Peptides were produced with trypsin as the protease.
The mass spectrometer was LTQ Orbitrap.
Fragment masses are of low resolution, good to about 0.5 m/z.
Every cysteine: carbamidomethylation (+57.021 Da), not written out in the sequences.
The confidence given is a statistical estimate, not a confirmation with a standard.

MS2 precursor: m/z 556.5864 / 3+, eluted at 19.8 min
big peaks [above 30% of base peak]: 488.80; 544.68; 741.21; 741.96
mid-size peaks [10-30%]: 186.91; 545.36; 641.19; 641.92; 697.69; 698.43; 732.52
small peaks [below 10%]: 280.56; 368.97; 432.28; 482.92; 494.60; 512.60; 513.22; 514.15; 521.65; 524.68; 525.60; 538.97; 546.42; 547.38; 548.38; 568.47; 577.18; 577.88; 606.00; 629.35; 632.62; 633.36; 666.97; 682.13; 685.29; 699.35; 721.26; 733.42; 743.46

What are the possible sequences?
  GESLQEYWDFTHR [very high]

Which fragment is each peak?
y9 2+ 641.19, y10 2+ +L 697.69, y11 2+ +S 741.21, b2 +GE 186.91, y11-H2O 2+ 732.52

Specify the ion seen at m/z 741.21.
The peak at m/z 741.21 comes from y11 2+, that is, the last 11 residues (SLQEYWDFTHR), charge 2+.

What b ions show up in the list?
b2.

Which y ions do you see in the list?
y9, y10 and y11.